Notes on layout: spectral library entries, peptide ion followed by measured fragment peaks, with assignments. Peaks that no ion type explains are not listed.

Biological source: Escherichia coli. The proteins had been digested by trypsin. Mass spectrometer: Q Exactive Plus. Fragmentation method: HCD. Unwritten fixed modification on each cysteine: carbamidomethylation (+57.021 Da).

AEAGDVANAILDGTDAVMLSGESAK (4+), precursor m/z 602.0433
173.092 27 a(2)
186.087 7 int(AN)
201.087 31 b(2)
201.123 8 y(2)-NH3
229.119 10 int(LD)
256.092 14 int(DGT-H2O)
272.124 10 b(3)
274.102 14 int(DGT)
286.138 9 int(DVA)
305.182 22 y(3)
345.140 7 int(GTDA)
400.182 14 int(DVAN)
411.704 8 y(8)^2+
426.161 8 b(5)-H2O
434.224 7 y(4)
491.245 41 y(5)
525.227 9 b(6)-H2O
543.239 21 b(6)
578.277 100 y(6)
614.275 11 b(7)
691.361 76 y(7)
711.297 7 b(8)-NH3
728.318 16 b(8)
782.327 12 b(9)-NH3
799.356 42 b(9)
804.385 8 y(8)-H2O
822.400 99 y(8)
912.440 16 b(10)
921.468 22 y(9)
992.503 10 y(10)
1107.524 11 y(11)
Reliability: very strong, 99%